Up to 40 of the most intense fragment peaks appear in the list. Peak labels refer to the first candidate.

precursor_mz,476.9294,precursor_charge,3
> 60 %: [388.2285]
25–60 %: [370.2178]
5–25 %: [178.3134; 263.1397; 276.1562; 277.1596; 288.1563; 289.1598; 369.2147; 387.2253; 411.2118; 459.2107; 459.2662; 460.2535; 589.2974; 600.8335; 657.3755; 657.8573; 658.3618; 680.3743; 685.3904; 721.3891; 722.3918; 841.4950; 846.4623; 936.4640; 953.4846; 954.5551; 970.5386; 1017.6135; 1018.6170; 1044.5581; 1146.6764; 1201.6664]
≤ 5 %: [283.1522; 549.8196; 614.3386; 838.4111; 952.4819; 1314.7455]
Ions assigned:
841.4950	z8
970.5386	z9
460.2535	c5
589.2974	c6
549.8196	c11^2+
657.8573	c13^2+
658.3618	c13^2+ iso1
Best candidate: VQSGAEVKKPGESL [90%]
Chemical formula: C61H105N17O22
Theoretical neutral mass: 1427.7620 Da
Error: +3.0 ppm
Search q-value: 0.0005
Precursor neutral mass: 1427.766 Da

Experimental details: The sample comes from Homo sapiens. The sample: method: Orbitrap Fusion Lumos, chymotrypsin digest, EThcD. Proteins were digested with chymotrypsin. The fragments were produced by EThcD.